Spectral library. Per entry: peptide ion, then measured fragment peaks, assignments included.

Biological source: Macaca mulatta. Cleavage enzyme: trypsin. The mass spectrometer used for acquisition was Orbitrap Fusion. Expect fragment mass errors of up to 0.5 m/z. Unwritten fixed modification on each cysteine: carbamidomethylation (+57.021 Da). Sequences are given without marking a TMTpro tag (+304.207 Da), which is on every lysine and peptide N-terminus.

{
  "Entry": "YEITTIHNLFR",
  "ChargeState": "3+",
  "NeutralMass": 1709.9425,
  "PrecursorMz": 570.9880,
  "x": [343.74, 345.65, 354.68, 411.24, 438.76, 445.71, 446.21, 447.73, 450.81, 451.31, 501.28, 502.31, 502.82, 549.27, 550.32, 550.68, 556.46, 557.74, 558.30, 558.88, 559.28, 559.62, 560.10, 562.23, 564.98, 565.32, 565.81, 580.32, 581.32, 581.76, 589.35, 590.35, 597.32, 598.28, 622.32, 630.86, 631.37, 631.81, 632.29, 638.87, 639.35, 686.33, 687.33, 688.27, 695.41, 695.92, 702.42, 703.50, 708.36, 709.45, 710.39, 741.87, 778.33, 796.39, 797.39, 799.44, 811.46, 890.49, 894.41, 895.49, 900.47, 912.43, 1003.53, 1004.60],
  "i": [29, 12, 18, 18, 42, 49, 23, 20, 18, 76, 21, 100, 47, 47, 27, 13, 29, 19, 18, 34, 40, 14, 30, 26, 35, 30, 20, 60, 17, 13, 14, 14, 40, 17, 14, 62, 44, 44, 12, 15, 14, 98, 40, 12, 16, 13, 21, 13, 45, 17, 44, 14, 13, 16, 13, 17, 14, 26, 31, 26, 13, 21, 26, 18],
  "assignment": ["y5²⁺", "", "", "", "", "", "", "", "y7²⁺", "", "y8²⁺", "", "", "y4", "", "", "", "y9²⁺", "", "", "", "", "", "", "precursor-H2O³⁺", "", "", "", "", "b7²⁺", "", "", "b2", "b2 iso1", "y10²⁺", "", "", "", "", "b8²⁺", "", "y5", "y5 iso1", "", "b9²⁺", "", "", "", "", "", "b3", "", "", "", "", "y6", "b4", "", "", "", "y7", "b5", "", ""]
}
Assignment confidence: high, 99%

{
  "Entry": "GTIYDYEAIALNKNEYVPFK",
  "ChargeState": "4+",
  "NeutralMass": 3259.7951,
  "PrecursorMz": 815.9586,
  "x": [348.25, 348.78, 451.33, 573.76, 598.36, 609.28, 609.77, 665.81, 666.33, 666.88, 687.61, 688.14, 694.47, 695.39, 695.86, 696.39, 697.07, 697.51, 701.30, 701.81, 702.41, 757.87, 758.39, 762.96, 763.39, 768.42, 768.74, 769.08, 769.43, 769.77, 774.96, 794.51, 795.52, 823.11, 823.43, 823.77, 824.12, 841.23, 846.76, 847.27, 850.09, 850.69, 851.26, 855.67, 856.08, 856.43, 856.85, 857.47, 874.03, 874.48, 888.84, 930.99, 938.49, 939.61, 957.54, 1031.04, 1031.52, 1032.07, 1052.58, 1217.56, 1283.60, 1284.11, 1284.68, 1285.29],
  "i": [9, 3, 4, 4, 3, 9, 3, 13, 7, 2, 6, 4, 6, 100, 3, 32, 2, 6, 18, 15, 6, 14, 11, 3, 5, 3, 17, 22, 11, 3, 5, 7, 4, 15, 14, 8, 3, 3, 3, 6, 3, 24, 4, 5, 30, 66, 46, 5, 2, 3, 2, 2, 6, 3, 4, 5, 6, 2, 4, 3, 14, 21, 10, 6],
  "assignment": ["y3²⁺", "", "y1", "", "y2", "b8²⁺", "", "b9²⁺", "", "", "", "", "", "y3", "", "", "", "", "b10²⁺", "", "", "b11²⁺", "", "", "", "", "", "", "", "", "", "y4", "y4 iso1", "", "", "", "", "", "", "", "", "", "", "", "", "", "", "", "", "", "", "", "", "", "y5", "b13²⁺", "", "", "", "b8", "", "b17²⁺", "", ""]
}
Assignment confidence: high, 99%

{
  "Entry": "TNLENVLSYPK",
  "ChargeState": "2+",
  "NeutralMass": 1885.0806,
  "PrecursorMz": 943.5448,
  "x": [451.31, 520.36, 547.36, 548.36, 548.72, 549.38, 633.37, 711.43, 738.97, 762.42, 798.48, 799.55, 804.47, 876.48, 877.46, 911.54, 912.48, 913.88, 926.16, 934.53, 934.99, 935.50, 947.53, 971.81, 975.52, 976.52, 978.34, 1010.67, 1012.71, 1013.08, 1030.65, 1032.46, 1033.34, 1037.01, 1044.35, 1044.73, 1065.08, 1074.35, 1088.64, 1089.61, 1124.65, 1157.66, 1158.60, 1175.62, 1176.61, 1253.73, 1310.71, 1319.72, 1320.69, 1321.29, 1321.77, 1322.71, 1338.74, 1339.77, 1366.75, 1480.82, 1725.07, 1726.06, 1727.10, 1728.02, 1729.08, 1730.04, 1731.03, 1731.98],
  "i": [10, 3, 7, 100, 5, 8, 6, 26, 5, 16, 33, 6, 14, 11, 4, 22, 8, 5, 4, 8, 11, 4, 3, 3, 33, 9, 4, 5, 3, 3, 4, 9, 3, 3, 5, 4, 3, 4, 43, 10, 11, 14, 4, 24, 6, 7, 5, 4, 65, 5, 23, 4, 21, 4, 6, 5, 5, 11, 6, 4, 8, 10, 13, 12],
  "assignment": ["y1", "b2", "", "y2", "", "", "b3", "y3", "", "b4", "y4", "y4 iso1", "", "b5", "b5 iso1", "y5", "y5 iso1", "", "", "precursor-H2O²⁺", "", "", "a6", "", "b6", "b6 iso1", "", "y6", "", "", "", "", "", "", "", "", "", "", "b7", "b7 iso1", "y7", "b8-H2O", "", "b8", "b8 iso1", "y8", "a9", "", "b9-H2O", "", "", "", "b9", "b9 iso1", "y9", "y10", "", "", "", "", "", "", "", ""]
}
Assignment confidence: high, 99%

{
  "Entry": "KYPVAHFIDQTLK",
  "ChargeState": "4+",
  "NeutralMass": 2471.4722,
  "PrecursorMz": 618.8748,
  "x": [435.59, 435.93, 436.30, 450.94, 451.33, 452.26, 484.59, 484.92, 485.35, 522.29, 522.63, 523.00, 541.12, 542.83, 543.26, 560.66, 560.98, 561.35, 564.37, 565.38, 566.43, 584.33, 584.82, 593.07, 602.88, 603.35, 603.71, 604.02, 610.12, 610.52, 611.24, 630.99, 631.34, 631.68, 632.06, 637.03, 637.39, 637.75, 652.94, 653.39, 653.93, 659.91, 665.32, 665.64, 666.36, 668.71, 669.04, 669.40, 670.08, 674.71, 675.08, 675.43, 676.31, 695.64, 700.83, 726.90, 733.80, 772.22, 773.02, 793.47, 840.96, 908.49, 909.51, 1021.61],
  "i": [31, 23, 13, 14, 94, 16, 46, 42, 13, 40, 29, 13, 22, 16, 15, 75, 74, 40, 77, 19, 25, 26, 25, 13, 15, 69, 48, 28, 33, 37, 18, 78, 100, 39, 15, 48, 43, 32, 37, 19, 13, 14, 27, 20, 19, 36, 28, 23, 16, 25, 34, 15, 18, 15, 14, 13, 18, 18, 14, 22, 18, 28, 17, 12],
  "assignment": ["", "", "", "b2²⁺", "y1", "y1 iso1", "", "b7³⁺", "", "", "", "", "", "", "", "", "b9³⁺", "", "y2", "y2 iso1", "", "", "y7²⁺ or b5²⁺", "", "", "", "", "", "", "", "", "", "", "", "", "", "", "", "b6²⁺", "", "", "", "y3", "", "", "", "", "", "", "", "", "", "", "", "", "", "", "", "", "y4", "", "y5", "y5 iso1", "y6"]
}
Assignment confidence: high, 99%

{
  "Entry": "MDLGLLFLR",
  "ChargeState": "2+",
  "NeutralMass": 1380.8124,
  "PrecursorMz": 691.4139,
  "x": [359.21, 417.65, 418.19, 436.23, 451.32, 474.26, 548.29, 550.28, 551.25, 552.19, 580.31, 587.88, 588.41, 608.33, 608.89, 613.11, 660.45, 660.92, 661.44, 662.47, 664.44, 670.46, 673.24, 682.03, 682.41, 709.56, 718.43, 721.34, 722.28, 746.26, 748.05, 771.43, 781.36, 797.90, 798.37, 806.32, 811.11, 811.45, 811.82, 831.51, 832.17, 832.57, 834.41, 856.46, 856.95, 857.55, 946.52, 947.53, 948.50, 1094.65, 1150.60, 1152.61, 1207.65, 1208.61, 1219.67, 1220.63, 1221.65, 1222.66, 1223.57, 1224.66, 1225.68, 1226.66, 1227.60, 1228.71],
  "i": [4, 5, 4, 5, 11, 8, 11, 9, 75, 11, 4, 11, 8, 4, 5, 15, 9, 6, 7, 6, 10, 5, 5, 4, 10, 4, 10, 7, 5, 4, 4, 4, 8, 4, 4, 5, 8, 7, 7, 100, 5, 25, 17, 5, 11, 4, 13, 25, 4, 16, 4, 9, 13, 5, 14, 16, 61, 15, 13, 25, 30, 21, 36, 10],
  "assignment": ["", "", "y3-NH3", "b1", "", "", "y4", "", "b2", "b2 iso1", "", "", "", "", "", "", "", "", "", "", "b3", "", "", "", "precursor-H2O²⁺", "", "y6", "b4", "", "", "", "", "", "", "", "", "", "", "", "y7", "", "", "b5", "", "", "", "y8", "b6", "b6 iso1", "b7", "", "", "b8", "b8 iso1", "", "", "", "", "", "", "", "", "", ""]
}
Assignment confidence: high, 99%